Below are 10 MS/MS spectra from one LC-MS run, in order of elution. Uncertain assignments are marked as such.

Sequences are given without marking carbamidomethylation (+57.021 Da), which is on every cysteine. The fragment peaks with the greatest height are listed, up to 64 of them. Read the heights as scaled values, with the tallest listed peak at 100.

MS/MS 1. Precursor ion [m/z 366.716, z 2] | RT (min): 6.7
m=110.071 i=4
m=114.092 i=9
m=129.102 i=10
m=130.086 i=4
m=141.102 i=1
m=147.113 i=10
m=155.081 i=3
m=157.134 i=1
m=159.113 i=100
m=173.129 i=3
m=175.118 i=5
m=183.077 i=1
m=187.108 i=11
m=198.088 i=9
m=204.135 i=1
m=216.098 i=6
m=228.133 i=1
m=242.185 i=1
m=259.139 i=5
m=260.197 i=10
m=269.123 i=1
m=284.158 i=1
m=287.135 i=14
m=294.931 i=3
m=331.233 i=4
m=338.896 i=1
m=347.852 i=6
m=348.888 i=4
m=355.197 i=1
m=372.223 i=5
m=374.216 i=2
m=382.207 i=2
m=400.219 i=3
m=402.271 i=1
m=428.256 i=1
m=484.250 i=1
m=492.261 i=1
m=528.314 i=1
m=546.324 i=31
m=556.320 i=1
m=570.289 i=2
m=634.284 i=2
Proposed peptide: SVGSAALK
Probability correct: 85%
Peak assignments:
mz,ion
129.102,y1-H2O
130.086,y1-NH3
147.113,y1
159.113,a2
187.108,b2
198.088,int. GSA-H2O
216.098,int. GSA
242.185,y2-H2O
260.197,y2
287.135,int. GSAA
331.233,y3
402.271,y4
528.314,y6-H2O
546.324,y6

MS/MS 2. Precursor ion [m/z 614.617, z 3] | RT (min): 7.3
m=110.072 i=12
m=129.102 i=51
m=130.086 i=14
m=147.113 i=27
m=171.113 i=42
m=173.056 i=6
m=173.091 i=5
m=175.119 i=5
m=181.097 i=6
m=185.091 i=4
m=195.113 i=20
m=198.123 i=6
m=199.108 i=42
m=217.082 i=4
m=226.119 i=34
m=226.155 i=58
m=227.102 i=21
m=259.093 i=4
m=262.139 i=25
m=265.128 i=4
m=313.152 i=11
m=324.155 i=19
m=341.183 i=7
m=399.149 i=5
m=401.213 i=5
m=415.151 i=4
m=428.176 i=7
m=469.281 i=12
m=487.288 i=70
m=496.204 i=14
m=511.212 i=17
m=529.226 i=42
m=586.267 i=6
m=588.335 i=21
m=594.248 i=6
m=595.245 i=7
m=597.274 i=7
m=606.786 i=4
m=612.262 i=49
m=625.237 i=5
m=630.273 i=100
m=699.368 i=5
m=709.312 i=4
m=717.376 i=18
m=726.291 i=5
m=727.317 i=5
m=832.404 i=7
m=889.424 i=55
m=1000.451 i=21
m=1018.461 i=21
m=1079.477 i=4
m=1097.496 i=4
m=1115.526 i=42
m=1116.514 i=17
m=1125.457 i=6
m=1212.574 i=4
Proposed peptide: unknown

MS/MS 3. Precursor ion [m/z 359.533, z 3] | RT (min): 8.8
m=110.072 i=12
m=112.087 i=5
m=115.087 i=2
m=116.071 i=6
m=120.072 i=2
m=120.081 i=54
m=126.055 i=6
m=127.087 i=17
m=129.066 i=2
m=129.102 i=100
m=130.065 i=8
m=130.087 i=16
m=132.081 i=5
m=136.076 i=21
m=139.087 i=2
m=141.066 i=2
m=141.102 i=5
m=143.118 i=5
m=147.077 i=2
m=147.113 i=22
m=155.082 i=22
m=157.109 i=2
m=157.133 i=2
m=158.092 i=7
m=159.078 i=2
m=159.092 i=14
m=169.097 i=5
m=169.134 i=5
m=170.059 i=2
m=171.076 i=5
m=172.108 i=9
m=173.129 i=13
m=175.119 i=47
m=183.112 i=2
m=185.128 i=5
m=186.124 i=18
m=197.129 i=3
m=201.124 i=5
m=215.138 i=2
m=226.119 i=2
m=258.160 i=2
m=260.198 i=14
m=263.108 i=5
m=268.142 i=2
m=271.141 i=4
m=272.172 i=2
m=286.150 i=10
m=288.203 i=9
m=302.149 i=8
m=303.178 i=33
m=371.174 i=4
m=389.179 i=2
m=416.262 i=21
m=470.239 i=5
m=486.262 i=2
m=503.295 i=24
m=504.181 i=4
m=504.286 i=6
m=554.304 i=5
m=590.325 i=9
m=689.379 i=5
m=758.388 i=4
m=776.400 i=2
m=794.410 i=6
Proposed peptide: GKPGFSSLQR
Probability correct: 95%
Peak assignments:
mz,ion
112.087,imm(R-NH3)
120.081,imm(F)
157.109,y1-H2O
158.092,y1-NH3
169.097,b2-NH3
175.119,y1
186.124,b2
286.150,y2-NH3
302.149,int. PGF
303.178,y2
416.262,y3
470.239,b5-NH3
503.295,y4
590.325,y5
776.400,y7-H2O
794.410,y7

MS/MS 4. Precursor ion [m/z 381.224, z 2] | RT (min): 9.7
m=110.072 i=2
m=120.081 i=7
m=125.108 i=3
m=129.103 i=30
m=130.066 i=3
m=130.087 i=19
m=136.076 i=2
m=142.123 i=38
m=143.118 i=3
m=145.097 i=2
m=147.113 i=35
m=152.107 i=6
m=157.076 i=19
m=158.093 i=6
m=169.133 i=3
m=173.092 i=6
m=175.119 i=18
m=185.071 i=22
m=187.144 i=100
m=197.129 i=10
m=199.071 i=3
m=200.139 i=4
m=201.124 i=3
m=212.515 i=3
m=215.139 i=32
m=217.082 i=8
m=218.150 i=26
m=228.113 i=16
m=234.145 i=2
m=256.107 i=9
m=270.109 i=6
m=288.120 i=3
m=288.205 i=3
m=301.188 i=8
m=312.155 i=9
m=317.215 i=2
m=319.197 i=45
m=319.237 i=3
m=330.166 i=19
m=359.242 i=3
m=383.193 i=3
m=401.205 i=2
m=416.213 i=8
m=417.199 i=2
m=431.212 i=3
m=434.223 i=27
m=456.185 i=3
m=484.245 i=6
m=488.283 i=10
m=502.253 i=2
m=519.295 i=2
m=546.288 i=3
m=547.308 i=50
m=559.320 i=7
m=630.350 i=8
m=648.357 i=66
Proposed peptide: ITLDTAK
Probability correct: 98%
Peak assignments:
mz,ion
129.103,y1-H2O
130.087,y1-NH3
145.097,int. TA-CO
147.113,y1
173.092,int. TA
187.144,a2
197.129,b2-H2O
199.071,int. DT-H2O
200.139,y2-H2O
201.124,y2-NH3
215.139,b2
217.082,int. DT
218.150,y2
270.109,int. DTA-H2O
288.120,int. DTA
301.188,y3-H2O
312.155,int. TLD-H2O
319.197,y3
330.166,int. TLD
401.205,int. LDTA
416.213,y4-H2O
417.199,y4-NH3
431.212,int. TLDT
434.223,y4
547.308,y5
630.350,y6-H2O
648.357,y6

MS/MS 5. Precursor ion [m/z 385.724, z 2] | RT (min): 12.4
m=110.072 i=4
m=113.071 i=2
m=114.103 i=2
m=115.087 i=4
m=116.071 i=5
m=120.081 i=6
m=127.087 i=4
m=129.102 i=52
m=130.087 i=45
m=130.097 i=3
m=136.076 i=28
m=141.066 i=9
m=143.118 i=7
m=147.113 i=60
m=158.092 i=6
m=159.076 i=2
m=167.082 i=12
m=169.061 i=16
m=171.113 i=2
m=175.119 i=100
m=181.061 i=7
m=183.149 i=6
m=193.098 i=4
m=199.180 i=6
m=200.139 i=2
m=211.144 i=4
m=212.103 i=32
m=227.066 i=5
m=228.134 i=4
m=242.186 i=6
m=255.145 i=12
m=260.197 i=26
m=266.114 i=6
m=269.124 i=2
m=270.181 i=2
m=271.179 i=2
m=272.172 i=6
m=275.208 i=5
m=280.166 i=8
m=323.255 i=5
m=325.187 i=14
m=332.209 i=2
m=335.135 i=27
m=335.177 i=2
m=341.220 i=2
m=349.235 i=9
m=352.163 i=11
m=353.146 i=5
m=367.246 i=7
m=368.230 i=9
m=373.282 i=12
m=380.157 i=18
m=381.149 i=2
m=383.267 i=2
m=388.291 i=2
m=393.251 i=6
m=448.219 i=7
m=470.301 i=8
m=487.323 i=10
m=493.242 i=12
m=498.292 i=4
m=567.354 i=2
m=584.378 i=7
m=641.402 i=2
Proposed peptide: EGPNLLK
Probability correct: 98%
Peak assignments:
mz,ion
129.102,y1-H2O
130.087,y1-NH3
147.113,y1
159.076,a2
169.061,b2-H2O
242.186,y2-H2O
260.197,y2
266.114,b3-H2O
269.124,int. GPN
325.187,int. PNL
341.220,int. NLL
373.282,y3
380.157,b4-H2O
470.301,y4-NH3
487.323,y4
493.242,b5-H2O
567.354,y5-NH3
584.378,y5
641.402,y6

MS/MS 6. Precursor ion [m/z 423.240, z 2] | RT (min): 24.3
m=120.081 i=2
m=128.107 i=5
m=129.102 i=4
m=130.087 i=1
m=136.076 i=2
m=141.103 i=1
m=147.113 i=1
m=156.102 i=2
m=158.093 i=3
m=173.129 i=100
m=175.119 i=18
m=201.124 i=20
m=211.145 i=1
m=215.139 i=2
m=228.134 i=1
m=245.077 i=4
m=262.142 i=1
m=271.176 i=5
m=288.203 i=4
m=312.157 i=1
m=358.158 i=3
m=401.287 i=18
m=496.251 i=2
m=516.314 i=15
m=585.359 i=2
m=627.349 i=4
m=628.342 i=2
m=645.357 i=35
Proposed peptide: SLEDILR
Probability correct: 80%
Peak assignments:
mz,ion
158.093,y1-NH3
173.129,a2
175.119,y1
201.124,b2
245.077,int. ED
271.176,y2-NH3
288.203,y2
312.157,b3-H2O
358.158,int. LED
401.287,y3
516.314,y4
627.349,y5-H2O
645.357,y5

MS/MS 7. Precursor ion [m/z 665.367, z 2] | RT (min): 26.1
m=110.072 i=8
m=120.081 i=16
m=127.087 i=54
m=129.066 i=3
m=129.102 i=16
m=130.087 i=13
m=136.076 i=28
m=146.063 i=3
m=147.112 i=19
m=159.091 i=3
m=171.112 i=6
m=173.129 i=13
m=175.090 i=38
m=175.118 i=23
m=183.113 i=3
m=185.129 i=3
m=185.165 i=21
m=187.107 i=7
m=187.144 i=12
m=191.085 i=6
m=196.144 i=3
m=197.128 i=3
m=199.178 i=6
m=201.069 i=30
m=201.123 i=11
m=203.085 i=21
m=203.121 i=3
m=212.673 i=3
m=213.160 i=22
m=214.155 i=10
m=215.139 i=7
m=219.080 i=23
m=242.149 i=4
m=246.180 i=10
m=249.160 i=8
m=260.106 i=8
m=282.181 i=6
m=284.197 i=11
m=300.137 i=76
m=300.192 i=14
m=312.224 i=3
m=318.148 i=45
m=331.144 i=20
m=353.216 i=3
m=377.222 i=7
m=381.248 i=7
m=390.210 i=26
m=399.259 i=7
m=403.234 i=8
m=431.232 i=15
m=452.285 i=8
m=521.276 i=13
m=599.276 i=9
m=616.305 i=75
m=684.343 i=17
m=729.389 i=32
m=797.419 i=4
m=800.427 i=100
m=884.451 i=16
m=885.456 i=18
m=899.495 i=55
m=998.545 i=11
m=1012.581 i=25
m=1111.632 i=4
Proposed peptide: MSVLVALPEGGTR
Probability correct: 90%
Peak assignments:
mz,ion
171.112,int. VA
175.118,y1
185.129,int. AL
185.165,int. VL-CO
187.107,int. SV
191.085,a2
201.069,b2-H2O
213.160,int. VL
219.080,b2
282.181,int. ALP
284.197,int. LVA
300.137,b3-H2O
300.192,int. SVL
318.148,b3
381.248,int. VALP
390.210,y4
399.259,int. SVLV
403.234,a4
431.232,b4
599.276,y6-NH3
616.305,y6
729.389,y7
800.427,y8
899.495,y9
1012.581,y10

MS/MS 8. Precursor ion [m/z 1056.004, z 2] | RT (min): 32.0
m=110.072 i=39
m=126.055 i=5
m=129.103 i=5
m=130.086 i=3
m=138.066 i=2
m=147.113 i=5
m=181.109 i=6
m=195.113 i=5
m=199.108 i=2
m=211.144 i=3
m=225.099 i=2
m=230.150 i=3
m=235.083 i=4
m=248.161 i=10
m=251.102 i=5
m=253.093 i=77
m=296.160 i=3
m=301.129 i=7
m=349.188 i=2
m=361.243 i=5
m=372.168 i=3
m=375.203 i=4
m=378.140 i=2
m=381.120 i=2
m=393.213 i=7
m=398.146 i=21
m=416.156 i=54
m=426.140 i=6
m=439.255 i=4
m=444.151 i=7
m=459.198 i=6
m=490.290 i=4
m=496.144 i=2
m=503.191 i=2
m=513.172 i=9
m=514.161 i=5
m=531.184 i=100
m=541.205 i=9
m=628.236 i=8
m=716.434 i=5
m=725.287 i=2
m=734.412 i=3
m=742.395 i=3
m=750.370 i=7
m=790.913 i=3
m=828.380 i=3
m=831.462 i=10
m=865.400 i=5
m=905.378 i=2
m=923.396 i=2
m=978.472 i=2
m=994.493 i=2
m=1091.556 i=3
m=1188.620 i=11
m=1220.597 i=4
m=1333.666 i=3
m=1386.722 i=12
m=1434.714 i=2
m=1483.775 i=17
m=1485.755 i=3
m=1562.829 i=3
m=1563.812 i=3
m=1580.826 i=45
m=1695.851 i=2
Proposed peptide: no confident match

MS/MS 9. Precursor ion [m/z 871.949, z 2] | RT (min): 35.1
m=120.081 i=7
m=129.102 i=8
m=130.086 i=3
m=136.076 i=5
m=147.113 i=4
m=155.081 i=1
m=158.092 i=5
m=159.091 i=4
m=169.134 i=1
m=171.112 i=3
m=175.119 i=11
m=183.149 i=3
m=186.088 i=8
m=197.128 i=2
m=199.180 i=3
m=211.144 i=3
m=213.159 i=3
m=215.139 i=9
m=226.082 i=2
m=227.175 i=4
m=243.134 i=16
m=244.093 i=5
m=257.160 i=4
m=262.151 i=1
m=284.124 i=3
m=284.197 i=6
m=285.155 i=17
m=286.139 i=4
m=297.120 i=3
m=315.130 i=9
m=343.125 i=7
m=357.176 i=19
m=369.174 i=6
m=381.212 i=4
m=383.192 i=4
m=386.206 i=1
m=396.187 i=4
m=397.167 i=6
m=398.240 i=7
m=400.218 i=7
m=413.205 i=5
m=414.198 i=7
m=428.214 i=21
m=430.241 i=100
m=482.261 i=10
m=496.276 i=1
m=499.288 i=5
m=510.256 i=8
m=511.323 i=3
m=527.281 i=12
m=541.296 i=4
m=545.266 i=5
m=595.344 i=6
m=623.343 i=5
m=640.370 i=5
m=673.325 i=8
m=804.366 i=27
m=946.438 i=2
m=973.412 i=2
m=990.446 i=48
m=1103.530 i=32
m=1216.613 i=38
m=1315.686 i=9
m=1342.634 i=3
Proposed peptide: none found

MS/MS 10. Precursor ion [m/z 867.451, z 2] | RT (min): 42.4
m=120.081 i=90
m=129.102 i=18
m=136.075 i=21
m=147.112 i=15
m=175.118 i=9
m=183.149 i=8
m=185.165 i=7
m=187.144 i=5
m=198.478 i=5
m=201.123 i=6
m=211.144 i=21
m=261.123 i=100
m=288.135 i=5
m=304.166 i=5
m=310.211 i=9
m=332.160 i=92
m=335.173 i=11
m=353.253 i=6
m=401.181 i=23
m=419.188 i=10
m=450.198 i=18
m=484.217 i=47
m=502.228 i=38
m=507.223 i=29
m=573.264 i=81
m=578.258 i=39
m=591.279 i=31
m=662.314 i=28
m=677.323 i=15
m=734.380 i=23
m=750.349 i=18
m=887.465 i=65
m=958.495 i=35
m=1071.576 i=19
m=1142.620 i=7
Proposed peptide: none found

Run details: For digestion, trypsin was used. The peptides were measured on Q Exactive.